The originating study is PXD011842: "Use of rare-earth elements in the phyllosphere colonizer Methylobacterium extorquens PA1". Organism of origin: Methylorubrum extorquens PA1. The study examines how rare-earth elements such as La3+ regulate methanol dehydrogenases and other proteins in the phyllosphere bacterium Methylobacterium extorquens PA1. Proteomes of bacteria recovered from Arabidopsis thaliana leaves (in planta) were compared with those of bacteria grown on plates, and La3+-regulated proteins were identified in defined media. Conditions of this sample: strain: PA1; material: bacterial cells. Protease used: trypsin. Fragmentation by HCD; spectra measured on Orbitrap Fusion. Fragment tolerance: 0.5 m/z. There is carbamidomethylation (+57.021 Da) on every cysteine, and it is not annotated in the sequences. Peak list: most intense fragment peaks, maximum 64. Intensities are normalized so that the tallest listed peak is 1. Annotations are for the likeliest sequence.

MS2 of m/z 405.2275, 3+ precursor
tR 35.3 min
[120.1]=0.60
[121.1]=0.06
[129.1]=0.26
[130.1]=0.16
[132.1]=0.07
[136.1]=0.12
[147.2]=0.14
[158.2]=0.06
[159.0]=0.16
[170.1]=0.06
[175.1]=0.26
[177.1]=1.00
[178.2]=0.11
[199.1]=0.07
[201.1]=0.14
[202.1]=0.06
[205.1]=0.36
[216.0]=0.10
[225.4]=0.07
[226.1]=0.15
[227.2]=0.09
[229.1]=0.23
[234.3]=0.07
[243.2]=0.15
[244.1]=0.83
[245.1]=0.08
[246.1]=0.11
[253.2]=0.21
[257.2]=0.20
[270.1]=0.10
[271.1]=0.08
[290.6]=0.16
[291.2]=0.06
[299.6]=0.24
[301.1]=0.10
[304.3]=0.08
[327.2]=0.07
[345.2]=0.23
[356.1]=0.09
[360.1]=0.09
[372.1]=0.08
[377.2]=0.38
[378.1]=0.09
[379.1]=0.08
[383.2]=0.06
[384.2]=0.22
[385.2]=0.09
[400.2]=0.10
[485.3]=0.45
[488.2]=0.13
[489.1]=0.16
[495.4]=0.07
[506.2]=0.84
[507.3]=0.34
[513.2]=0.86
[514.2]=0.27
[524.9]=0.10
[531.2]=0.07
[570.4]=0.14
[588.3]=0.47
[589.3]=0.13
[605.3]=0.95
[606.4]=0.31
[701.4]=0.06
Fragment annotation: 147.2 = y1; 244.1 = y2; 345.2 = y3; 531.2 = y4; 588.3 = y5; 701.4 = y6; 270.1 = b2; 384.2 = b3; 513.2 = b4; 257.2 = b4²⁺; 226.1 = y2-H2O; 327.2 = y3-H2O; 253.2 = b2-NH3; 356.1 = a3; 159.0 = immonium W; 589.3 = y5 13C
Peptide matches:
#1 IRNELGWTPK (confidence 99%)
Monoisotopic mass: 1212.6615 Da | Precursor error: -0.7 ppm | Explained intensity: 29% | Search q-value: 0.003